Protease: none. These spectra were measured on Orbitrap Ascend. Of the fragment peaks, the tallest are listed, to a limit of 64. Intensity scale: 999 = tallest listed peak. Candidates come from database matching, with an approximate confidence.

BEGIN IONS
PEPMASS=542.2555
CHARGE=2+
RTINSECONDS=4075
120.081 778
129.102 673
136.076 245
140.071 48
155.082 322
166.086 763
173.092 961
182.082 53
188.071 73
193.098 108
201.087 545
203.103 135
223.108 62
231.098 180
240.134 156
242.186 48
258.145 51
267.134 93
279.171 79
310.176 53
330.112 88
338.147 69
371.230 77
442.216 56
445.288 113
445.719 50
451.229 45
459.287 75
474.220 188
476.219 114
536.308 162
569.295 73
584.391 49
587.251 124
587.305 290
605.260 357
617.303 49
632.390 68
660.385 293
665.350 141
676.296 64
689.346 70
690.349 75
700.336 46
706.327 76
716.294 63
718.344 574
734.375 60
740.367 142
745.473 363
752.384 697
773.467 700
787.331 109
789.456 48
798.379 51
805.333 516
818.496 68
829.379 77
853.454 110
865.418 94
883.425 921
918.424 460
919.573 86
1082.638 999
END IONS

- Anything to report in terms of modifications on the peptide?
  No, there is none to report.

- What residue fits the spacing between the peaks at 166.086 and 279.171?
  The residue mass of leucine or isoleucine (L/I) is 113.084, which matches the gap of 113.085.

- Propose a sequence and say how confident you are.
  AEMSEKELF (confidence 99%)

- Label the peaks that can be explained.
  y1 +F 166.086 | y2 +L 279.171 | y4 +KE 536.308 | y5 +E 665.350 | y6 +S 752.384 | y7 +M 883.425 | y7 2+ 442.216 | b2 +AE 201.087 | b6 676.296 | b7 +E 805.333 | b8 +L 918.424 | y6-H2O 734.375 | y7-H2O 865.418 | b7-H2O 787.331 | a2 173.092 | int. EK-H2O 240.134 | int. EK 258.145 | int. KEL 371.230 | int. SEKE 474.220 | int. MSEK 476.219 | imm F 120.081

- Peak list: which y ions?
  y1, y2, y4, y5, y6 and y7.